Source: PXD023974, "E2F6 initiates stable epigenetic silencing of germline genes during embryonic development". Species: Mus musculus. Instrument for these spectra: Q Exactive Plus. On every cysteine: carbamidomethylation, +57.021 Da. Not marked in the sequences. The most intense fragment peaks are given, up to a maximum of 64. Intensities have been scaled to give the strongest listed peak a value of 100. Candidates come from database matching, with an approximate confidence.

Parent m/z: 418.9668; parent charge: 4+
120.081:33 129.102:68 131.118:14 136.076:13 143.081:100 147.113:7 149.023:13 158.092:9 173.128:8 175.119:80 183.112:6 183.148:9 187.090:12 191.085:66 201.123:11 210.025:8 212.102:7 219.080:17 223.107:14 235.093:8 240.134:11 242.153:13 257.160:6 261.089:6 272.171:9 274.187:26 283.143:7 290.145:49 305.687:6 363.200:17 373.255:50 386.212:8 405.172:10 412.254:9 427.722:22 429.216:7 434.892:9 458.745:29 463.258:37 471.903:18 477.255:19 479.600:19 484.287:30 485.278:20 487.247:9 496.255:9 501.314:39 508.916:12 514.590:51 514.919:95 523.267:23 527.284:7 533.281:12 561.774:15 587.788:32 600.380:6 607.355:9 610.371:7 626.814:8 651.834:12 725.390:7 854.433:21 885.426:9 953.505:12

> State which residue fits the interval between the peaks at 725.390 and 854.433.
The gap equals 129.043 and corresponds to glutamate (E), which has a residue mass of 129.043.

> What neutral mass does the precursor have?
1671.838 Da, obtained as 4 × (m/z − 1.00728).

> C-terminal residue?
Arginine, i.e. R.

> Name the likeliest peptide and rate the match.
KKPNAT(+79.97)VEPIQPDR (confidence 0.85)

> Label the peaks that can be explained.
- 129.102: b2++
- 158.092: y1-NH3
- 175.119: y1
- 283.143: PNA internal
- 290.145: y2
- 363.200: y6++
- 427.722: y7++
- 477.255: y8++
- 725.390: y6
- 854.433: y7
- 953.505: y8

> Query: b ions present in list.
b2.

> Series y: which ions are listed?
y1, y2, y6, y7 and y8.